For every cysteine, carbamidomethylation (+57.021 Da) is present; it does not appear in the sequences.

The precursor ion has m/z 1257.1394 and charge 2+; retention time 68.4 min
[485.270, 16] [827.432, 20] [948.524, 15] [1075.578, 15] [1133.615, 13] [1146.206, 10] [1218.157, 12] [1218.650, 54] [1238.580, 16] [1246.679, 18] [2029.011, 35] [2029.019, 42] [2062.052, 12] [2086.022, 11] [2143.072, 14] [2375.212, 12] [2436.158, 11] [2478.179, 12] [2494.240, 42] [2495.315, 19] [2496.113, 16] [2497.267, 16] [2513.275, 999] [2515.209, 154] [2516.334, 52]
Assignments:
m/z 1075.578: y11
m/z 2029.011: y20
m/z 2143.072: y21
m/z 485.270: b5
m/z 2513.275: parent
Candidate: LGVTNPGTAYYMLGGAGLDVTSVTR
Estimated confidence: 0.60
Alternatives: other (0.40)
Neutral mass: 2512.264 Da

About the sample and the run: The analysed material came from Chryseobacterium nematophagum. Sample details: material: culture supernatant (secreted proteins); genotype: wild type; time: overnight culture; extract: TCA precipitation. Peptides were generated by digestion with trypsin. Which instrument? timsTOF HT.